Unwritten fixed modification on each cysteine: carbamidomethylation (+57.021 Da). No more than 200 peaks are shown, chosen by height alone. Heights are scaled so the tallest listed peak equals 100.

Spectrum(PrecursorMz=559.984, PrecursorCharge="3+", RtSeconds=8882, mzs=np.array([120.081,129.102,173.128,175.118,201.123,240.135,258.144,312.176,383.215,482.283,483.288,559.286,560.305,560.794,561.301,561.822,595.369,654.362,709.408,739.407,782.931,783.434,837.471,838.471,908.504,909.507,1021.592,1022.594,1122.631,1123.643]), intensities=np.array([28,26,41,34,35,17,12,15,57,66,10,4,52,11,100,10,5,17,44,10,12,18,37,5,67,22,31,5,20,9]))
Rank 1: ISGLNATLAQNIVAHR
P(correct): 99%
Modified residues: none; Calculated mass: 1676.9322 Da; Share of listed intensity explained: 73%; Bond coverage: 14 of 15; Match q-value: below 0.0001; Protein: Transcriptional accessory protein (yhgF, Q88R88); Protein's organism: Pseudomonas putida; Precursor neutral mass: 1676.930 Da; Residues the ladder does not order: N5-A6
Annotation: 173.128 a2, 175.118 y1, 201.123 b2, 240.135 b3-H2O, 258.144 b3, 312.176 y2, 383.215 y3, 482.283 y4, 483.288 y4 M+1, 561.822 y10^2+, 595.369 y5, 654.362 y12^2+, 709.408 y6, 739.407 y14^2+, 782.931 y15^2+, 783.434 y15^2+ M+1, 837.471 y7, 838.471 y7 M+1, 908.504 y8, 909.507 y8 M+1, 1021.592 y9, 1022.594 y9 M+1, 1122.631 y10, 1123.643 y10 M+1

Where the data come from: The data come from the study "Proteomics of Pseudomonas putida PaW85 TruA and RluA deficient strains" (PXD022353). The analysed material came from Pseudomonas putida KT2440. Experimental condition: strain: PaW85 (KT2440 isogenic); material: whole cells; genotype: wild type; medium: M9 glucose + casamino acids; time: mid-log phase. Proteolysis was carried out with trypsin. Recorded on LTQ Orbitrap XL.